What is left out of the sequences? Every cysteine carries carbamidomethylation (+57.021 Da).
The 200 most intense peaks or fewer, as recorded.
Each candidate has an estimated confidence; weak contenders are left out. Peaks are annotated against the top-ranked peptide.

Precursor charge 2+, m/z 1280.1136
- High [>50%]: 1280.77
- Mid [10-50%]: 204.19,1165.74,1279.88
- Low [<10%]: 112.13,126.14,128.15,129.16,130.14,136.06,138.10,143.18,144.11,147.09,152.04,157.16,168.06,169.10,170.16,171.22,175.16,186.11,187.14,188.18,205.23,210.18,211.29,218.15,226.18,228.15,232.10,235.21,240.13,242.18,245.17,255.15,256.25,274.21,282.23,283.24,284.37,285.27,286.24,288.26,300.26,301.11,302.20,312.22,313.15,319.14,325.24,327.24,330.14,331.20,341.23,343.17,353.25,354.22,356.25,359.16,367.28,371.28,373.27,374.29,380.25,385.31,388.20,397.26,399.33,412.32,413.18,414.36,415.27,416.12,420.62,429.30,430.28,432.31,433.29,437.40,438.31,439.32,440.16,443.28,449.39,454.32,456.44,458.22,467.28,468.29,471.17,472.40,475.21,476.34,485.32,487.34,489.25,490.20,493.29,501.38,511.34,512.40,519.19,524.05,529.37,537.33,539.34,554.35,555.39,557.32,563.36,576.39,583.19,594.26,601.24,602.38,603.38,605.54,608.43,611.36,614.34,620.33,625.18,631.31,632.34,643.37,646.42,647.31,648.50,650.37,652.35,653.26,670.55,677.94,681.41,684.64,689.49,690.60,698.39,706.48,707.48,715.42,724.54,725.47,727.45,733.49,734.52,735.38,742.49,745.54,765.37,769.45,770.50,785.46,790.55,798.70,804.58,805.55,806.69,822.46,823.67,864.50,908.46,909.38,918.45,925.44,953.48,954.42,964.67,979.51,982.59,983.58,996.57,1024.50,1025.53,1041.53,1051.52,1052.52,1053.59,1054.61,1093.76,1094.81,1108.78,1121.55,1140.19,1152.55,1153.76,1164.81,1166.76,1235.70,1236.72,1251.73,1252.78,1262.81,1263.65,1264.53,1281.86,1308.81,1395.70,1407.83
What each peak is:
147.09,y(1) +K
204.19,y(2) +G
319.14,y(3) +D
432.31,y(4) +I
489.25,y(5) +G
602.38,y(6) +L
733.49,y(7) +M
804.58,y(8) +A
1051.52,y(10) +SC
157.16,b(2) +GV
256.25,b(3) +V
327.24,b(4) +A
487.34,b(5) +C
953.48,b(10)
1024.50,b(11) +A
1152.55,b(12) +Q
1395.70,b(15) +GVS
186.11,y(2)-H2O
715.42,y(7)-H2O
228.15,a(3)
925.44,a(10)
996.57,a(11)
490.20,y(5) isotope
603.38,y(6) isotope
734.52,y(7) isotope
805.55,y(8) isotope
954.42,b(10) isotope
1052.52,y(10) isotope
Likeliest peptide: GVVACSAGNHAQGVSLSCAMLGIDGK
P(correct): 0.98
Modifications: only the fixed ones
Chemical formula: C104H175N33O36S3
Calculated monoisotopic mass: 2558.2040 Da
Bond coverage: 17 of 25
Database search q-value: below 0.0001
Protein: L-threonine dehydratase catabolic TdcB (tdcB, P0AGF8)
Protein's organism: Escherichia coli
Order not fixed by the main ion series: G1-V2, S6-H10, G13-S15, S17-C18

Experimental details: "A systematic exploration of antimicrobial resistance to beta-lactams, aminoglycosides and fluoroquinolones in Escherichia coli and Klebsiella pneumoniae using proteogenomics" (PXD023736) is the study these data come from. Taxonomy: Escherichia coli. Recorded for this sample: material: cell pellet; medium: Mueller-Hinton II broth; time: overnight culture. For digestion, trypsin was used. Instrument used: Orbitrap Fusion Lumos. Fragmentation used: HCD. Fragment m/z values are accurate only to about 0.5.